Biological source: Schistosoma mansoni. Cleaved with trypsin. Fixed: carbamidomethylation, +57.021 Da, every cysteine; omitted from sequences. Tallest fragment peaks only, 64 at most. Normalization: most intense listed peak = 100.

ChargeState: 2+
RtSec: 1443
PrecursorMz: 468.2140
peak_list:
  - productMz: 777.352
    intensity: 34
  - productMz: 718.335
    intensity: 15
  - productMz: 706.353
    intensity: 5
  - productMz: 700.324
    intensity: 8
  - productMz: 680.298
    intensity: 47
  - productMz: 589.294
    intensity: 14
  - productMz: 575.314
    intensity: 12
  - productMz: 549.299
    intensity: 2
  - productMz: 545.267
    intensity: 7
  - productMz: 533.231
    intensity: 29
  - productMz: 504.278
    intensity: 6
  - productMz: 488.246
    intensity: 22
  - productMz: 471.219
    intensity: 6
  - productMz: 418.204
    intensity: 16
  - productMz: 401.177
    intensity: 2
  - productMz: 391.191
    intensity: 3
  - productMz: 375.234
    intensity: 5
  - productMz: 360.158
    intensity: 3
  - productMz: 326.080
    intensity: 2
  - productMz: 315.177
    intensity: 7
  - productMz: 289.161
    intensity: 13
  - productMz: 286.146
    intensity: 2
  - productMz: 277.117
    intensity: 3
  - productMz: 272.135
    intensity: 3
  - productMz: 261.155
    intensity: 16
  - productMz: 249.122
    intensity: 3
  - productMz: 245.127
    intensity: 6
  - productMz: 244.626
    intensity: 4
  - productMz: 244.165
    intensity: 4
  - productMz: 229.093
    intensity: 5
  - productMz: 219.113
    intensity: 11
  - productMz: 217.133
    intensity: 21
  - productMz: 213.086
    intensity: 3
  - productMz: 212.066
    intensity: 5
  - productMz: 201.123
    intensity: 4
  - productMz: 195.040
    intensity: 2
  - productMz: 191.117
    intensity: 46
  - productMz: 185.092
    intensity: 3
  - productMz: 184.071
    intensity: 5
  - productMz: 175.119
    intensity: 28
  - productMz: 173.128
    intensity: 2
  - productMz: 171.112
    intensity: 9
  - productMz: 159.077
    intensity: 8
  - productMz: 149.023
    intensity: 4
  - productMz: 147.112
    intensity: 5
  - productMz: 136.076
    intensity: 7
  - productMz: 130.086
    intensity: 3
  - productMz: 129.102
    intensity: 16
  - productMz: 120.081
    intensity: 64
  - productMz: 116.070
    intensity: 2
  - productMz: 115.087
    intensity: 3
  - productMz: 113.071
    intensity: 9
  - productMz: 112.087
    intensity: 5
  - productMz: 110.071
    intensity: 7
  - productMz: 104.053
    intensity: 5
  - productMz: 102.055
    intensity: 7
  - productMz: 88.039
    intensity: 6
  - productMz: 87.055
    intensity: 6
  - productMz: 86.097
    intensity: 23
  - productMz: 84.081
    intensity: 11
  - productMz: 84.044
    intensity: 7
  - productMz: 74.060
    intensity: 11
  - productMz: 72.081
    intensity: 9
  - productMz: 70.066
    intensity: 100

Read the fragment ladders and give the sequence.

Precursor: m/z 468.2140; charge: 2+; neutral mass: 934.413 Da.

Starting from water plus a proton (19.018), the y series reads from the C-terminus:
y1 175.119: +156.101 = R
y2 289.161: +114.042 = N
y3 418.204: +129.043 = E
y4 533.231: +115.027 = D
y5 680.298: +147.067 = F
y6 777.352: +97.054 = P
From the last y ion to the whole peptide (MH+): 158.07 = a gap consistent with A + S, or G + T

Together the steps give [gap 158.07]PFDENR, with each open stretch written as its mass.

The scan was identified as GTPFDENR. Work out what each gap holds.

- GT: calculated 158.069, observed 158.07
Its calculated mass is 934.414 Da, and the precursor gives 934.413.

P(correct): 99%
Assignments: 70.066 immonium P; 74.060 immonium T; 84.044 immonium E-H2O; 87.055 immonium N; 88.039 immonium D; 102.055 immonium E; 112.087 immonium R-NH3; 120.081 immonium F; 159.077 b2; 175.119 y1; 217.133 internal-PF-CO; 245.127 internal-PF; 272.135 y2-NH3; 289.161 y2; 360.158 internal-PFD; 401.177 y3-NH3; 418.204 y3; 533.231 y4; 680.298 y5; 777.352 y6
Likely also present: NNMAESLR (2+), giving 229.093 b2; 375.234 y3; 504.278 y4; 575.314 y5; 706.353 y6